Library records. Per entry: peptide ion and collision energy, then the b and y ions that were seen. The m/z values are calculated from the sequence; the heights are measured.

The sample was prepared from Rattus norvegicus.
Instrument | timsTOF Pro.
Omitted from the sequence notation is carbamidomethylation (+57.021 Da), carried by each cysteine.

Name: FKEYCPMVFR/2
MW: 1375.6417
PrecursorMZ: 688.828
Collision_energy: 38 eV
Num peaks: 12
276.171 224 b2
405.213 567 b3
552.296 301 y4
568.277 231 b4
649.349 999 y5
728.307 281 b5
809.380 320 y6
956.400 174 b7
972.443 428 y7
1101.486 285 y8
1202.537 170 b9
1229.581 123 y9

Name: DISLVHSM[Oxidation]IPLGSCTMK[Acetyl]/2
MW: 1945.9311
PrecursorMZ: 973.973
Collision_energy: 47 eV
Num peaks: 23
229.118 454 b2
320.164 999 y2
421.212 488 y3
429.234 316 b4
528.303 247 b5
581.242 138 y4
665.362 247 b6
668.274 442 y5
725.296 258 y6
752.394 442 b7
838.380 270 y7
899.429 224 b8
935.432 591 y8
1012.513 545 b9
1109.566 52 b10
1222.650 241 b11
1279.672 321 b12
1282.584 109 y11
1366.703 184 b13
1419.643 166 y12
1518.711 138 y13
1526.734 390 b14
1627.782 373 b15

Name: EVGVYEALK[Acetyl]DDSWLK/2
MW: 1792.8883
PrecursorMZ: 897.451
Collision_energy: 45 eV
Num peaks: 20
260.197 435 y2
286.140 755 b3
385.208 488 b4
446.276 480 y3
533.308 541 y4
548.271 313 b5
648.335 999 y5
677.314 76 b6
748.351 412 b7
763.362 534 y6
861.435 305 b8
933.468 968 y7
1031.541 328 b9
1046.552 961 y8
1117.589 884 y9
1246.631 336 y10
1261.595 389 b11
1409.695 404 y11
1508.763 252 y12
1565.785 747 y13